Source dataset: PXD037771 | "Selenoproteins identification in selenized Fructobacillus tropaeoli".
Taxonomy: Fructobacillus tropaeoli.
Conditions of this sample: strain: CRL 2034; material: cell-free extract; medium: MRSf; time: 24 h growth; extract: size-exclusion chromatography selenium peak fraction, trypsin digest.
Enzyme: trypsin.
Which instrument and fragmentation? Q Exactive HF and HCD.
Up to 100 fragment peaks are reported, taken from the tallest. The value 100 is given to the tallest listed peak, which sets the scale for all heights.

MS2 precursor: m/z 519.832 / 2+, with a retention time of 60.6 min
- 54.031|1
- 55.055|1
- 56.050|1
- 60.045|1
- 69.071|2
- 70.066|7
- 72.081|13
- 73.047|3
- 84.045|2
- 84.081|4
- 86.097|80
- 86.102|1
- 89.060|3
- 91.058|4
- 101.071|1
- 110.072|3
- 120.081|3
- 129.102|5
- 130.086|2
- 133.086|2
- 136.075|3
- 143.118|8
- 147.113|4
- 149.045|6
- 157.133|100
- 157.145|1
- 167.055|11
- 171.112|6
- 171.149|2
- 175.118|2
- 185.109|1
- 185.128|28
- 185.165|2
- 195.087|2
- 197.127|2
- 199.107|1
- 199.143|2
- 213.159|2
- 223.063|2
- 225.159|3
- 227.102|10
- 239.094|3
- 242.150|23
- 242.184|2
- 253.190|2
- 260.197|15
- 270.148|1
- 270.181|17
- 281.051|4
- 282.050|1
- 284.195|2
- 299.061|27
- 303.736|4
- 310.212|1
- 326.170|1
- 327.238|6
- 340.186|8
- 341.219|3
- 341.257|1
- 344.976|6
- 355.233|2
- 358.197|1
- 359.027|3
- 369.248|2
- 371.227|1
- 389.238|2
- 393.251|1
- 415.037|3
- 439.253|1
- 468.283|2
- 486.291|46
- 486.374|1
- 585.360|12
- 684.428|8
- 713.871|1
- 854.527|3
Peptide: AIGLVVPELK
Probability: 99%
Other contenders: none
PTMs: none
Backbone bonds with an ion: 8 of 9
Protein's organism: Fructobacillus tropaeoli
Peak identities:
- 70.066: P immonium
- 72.081: V immonium
- 84.045: E-H2O immonium
- 84.081: K-NH3 immonium
- 86.097: L/I immonium
- 129.102: y1-H2O
- 130.086: y1-NH3
- 143.118: internal-IG-CO
- 147.113: y1
- 157.133: a2
- 171.112: internal-IG
- 171.149: internal-VV-CO
- 185.128: b2
- 185.165: internal-LV-CO
- 197.127: internal-VP
- 199.107: internal-PE-CO
- 199.143: internal-VV
- 213.159: internal-LV
- 227.102: internal-PE
- 242.150: b3
- 242.184: y2-H2O
- 260.197: y2
- 270.181: internal-GLV
- 284.195: internal-IGL
- 326.170: internal-VPE
- 327.238: a4
- 340.186: internal-PEL
- 355.233: b4
- 369.248: internal-GLVV
- 371.227: y3-H2O
- 389.238: y3
- 439.253: internal-VPEL
- 468.283: y4-H2O
- 486.291: y4
- 585.360: y5
- 684.428: y6
- 854.527: y8